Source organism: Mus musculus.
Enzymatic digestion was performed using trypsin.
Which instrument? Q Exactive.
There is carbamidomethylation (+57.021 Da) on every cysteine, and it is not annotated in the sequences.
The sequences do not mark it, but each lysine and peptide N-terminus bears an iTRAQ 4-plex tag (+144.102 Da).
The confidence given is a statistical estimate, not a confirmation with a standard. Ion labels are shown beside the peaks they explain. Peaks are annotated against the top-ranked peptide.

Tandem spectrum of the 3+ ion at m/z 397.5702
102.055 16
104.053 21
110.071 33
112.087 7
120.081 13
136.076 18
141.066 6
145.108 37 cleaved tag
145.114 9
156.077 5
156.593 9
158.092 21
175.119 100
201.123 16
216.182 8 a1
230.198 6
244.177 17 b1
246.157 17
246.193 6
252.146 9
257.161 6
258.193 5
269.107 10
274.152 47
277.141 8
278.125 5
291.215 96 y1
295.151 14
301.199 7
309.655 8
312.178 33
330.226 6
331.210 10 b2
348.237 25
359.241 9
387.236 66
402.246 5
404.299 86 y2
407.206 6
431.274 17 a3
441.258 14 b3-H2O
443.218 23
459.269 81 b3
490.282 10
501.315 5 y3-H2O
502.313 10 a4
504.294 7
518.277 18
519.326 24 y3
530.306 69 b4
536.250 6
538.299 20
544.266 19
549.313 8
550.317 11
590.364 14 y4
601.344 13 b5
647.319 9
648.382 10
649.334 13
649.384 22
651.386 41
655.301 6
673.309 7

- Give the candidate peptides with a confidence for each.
  VSQAAADLK
Posterior probability: 99%

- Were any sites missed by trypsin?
  The peptide contains none.

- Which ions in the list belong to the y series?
  y1, y2, y3 and y4.

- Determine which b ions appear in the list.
  b1, b2, b3, b4 and b5.

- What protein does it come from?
  Guanine nucleotide-binding protein G(I)/G(S)/G(O) subunit gamma-5 (Gng5, Q80SZ7), residues 28 to 36.